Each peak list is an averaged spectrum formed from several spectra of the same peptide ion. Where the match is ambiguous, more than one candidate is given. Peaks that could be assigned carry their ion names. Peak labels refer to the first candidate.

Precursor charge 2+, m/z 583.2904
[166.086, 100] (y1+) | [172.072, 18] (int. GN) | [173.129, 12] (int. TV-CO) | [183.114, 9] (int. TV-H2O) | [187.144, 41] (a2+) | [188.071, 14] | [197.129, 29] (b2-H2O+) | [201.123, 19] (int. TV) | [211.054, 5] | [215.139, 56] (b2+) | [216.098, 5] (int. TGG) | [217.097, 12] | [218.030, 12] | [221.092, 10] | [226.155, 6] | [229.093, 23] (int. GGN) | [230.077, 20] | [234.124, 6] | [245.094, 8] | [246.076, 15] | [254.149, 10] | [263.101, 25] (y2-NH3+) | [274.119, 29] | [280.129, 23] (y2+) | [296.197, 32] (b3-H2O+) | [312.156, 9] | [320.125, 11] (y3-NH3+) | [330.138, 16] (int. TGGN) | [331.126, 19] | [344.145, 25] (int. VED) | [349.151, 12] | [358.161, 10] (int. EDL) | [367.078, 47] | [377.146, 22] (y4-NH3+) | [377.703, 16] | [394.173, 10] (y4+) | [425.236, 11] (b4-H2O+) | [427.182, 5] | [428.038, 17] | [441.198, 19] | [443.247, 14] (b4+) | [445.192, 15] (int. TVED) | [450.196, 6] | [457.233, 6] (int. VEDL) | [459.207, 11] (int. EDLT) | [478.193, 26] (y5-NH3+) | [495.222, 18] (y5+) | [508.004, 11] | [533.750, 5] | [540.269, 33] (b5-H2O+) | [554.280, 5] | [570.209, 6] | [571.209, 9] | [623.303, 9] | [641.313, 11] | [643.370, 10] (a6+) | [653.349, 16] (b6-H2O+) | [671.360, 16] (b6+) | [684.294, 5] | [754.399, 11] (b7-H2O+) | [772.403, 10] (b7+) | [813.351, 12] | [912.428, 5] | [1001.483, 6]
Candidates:
* LTVEDLTGGNF (0.99)
Formula: C51H80N12O19
Calculated mass: 1164.5663 Da
Bonds covered: 6 of 10
From protein: Dihydrolipoyllysine-residue succinyltransferase component of 2-oxoglutarate dehydrogenase complex (sucB, P0AFG6)
Taxon: Escherichia coli

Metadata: The sample was obtained from Escherichia coli. Fragmentation was done with HCD.